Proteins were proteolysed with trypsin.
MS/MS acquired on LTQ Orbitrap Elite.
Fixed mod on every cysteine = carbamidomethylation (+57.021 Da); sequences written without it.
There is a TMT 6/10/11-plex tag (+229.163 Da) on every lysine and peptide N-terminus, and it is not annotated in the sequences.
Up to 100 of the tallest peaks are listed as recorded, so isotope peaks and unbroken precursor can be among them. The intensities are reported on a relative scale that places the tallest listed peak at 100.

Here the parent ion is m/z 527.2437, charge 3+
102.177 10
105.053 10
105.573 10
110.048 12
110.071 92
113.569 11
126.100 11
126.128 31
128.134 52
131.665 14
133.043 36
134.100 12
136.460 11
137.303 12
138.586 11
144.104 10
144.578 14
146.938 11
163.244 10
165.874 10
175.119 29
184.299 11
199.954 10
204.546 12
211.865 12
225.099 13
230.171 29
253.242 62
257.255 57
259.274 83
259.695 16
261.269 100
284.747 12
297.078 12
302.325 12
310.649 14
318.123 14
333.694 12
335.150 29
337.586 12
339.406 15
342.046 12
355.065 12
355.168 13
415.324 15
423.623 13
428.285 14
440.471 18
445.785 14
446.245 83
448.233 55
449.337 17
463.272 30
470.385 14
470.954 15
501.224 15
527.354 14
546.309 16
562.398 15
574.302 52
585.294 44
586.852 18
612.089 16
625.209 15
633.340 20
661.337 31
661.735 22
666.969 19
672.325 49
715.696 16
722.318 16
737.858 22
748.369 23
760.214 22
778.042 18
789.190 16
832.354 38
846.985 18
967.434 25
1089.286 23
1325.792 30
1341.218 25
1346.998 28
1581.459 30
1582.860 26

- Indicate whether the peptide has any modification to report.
  Nope.

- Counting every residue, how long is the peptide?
  Residues: 11.

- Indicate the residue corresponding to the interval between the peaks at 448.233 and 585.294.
  That is a gap of 137.061, so it matches histidine (H) (residue mass 137.059).

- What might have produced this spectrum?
  TDQSSCSHICR
Match probability: 0.99

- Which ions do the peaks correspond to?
  imm H at 110.071; reporter ion at 126.128; reporter ion at 128.134; imm C(cam) at 133.043; y1 at 175.119; tag ion at 230.171; y2-NH3 at 318.123; y2 at 335.150; b2 at 446.245; y3 at 448.233; a3 at 546.309; b3 at 574.302; y4 at 585.294; a4 at 633.340; b4 at 661.337; y5 at 672.325; b5 at 748.369; y6 at 832.354

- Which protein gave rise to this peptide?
  Fibulin 1/2 (MGAL_10B085651, A0A8B6H7I9), residues 56 to 66.

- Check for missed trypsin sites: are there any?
  No missed cleavages.

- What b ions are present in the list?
  b2, b3, b4 and b5.

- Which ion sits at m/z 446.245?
  The annotation at m/z 446.245 is b2, which stands for the first 2 residues (TD), charge 1+.